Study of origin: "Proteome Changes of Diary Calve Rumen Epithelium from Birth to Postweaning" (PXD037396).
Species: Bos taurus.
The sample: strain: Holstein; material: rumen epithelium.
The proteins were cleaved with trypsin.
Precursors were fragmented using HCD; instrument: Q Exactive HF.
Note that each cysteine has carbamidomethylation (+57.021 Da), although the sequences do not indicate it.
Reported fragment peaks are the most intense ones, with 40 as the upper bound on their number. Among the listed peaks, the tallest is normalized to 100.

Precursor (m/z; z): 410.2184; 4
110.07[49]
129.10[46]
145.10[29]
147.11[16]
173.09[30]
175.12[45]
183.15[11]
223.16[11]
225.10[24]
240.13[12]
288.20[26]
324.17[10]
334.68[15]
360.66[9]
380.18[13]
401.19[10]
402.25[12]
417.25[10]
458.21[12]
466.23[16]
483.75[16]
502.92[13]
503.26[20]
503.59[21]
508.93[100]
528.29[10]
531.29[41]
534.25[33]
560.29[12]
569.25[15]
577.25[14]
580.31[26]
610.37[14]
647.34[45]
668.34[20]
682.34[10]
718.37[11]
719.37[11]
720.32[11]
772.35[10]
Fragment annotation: 175.12 -> y(1) | 288.20 -> y(2) | 402.25 -> y(3) | 531.29 -> y(4) | 668.34 -> y(5) | 334.68 -> y(5)++ | 458.21 -> y(7)++ | 466.23 -> y(11)+++ | 508.93 -> y(12)+++ | 110.07 -> immonium H
Top hit: IKRPIDCSHQ(deam)NLR 65% or IKRPIDCSHQN(deam)LR 35%